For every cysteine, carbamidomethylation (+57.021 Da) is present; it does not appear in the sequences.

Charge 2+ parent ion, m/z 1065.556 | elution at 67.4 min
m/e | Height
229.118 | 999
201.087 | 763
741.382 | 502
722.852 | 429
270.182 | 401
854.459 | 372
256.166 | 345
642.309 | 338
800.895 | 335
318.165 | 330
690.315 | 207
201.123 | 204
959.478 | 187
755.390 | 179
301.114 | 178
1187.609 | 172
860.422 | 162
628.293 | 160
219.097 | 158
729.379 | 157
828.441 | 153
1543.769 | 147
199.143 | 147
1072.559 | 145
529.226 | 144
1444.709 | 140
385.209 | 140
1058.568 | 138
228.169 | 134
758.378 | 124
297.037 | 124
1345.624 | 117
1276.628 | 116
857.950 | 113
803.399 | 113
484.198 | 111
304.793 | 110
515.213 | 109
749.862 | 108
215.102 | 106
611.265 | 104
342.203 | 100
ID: VDGQDLLIMKESDVLGVVEA
Match probability: 0.90
Modifications: none; Formula: C92H156N22O33S; Explained intensity: 48%; Cleavages seen: 9 of 19; Organism: Caulobacter vibrioides; Measured neutral mass: 2129.097 Da; Residues the ladder does not order: V1-D2, G3-D5, M9-D13, L15-V17, E19-A20
Peak labels: 219.097 is y2 +EA, 318.165 is y3 +V, 215.102 is b2 +VD, 515.213 is b5 +GQD, 628.293 is b6 +L, 741.382 is b7 +L, 854.459 is b8 +I, 1444.709 is b13, 722.852 is b13++, 1543.769 is b14 +V, 201.087 is y2-H2O, 611.265 is b6-NH3, 256.166 is internal GVV, 270.182 is internal VLG, 301.114 is internal DGQ, 342.203 is internal DLL, 385.209 is internal DVLG

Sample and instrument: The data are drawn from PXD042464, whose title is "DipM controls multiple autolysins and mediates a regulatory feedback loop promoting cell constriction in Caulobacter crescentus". In terms of species, the sample is from Caulobacter vibrioides. Enzyme used for proteolysis: trypsin. Fragmentation was carried out by HCD, with Q Exactive Plus as the instrument.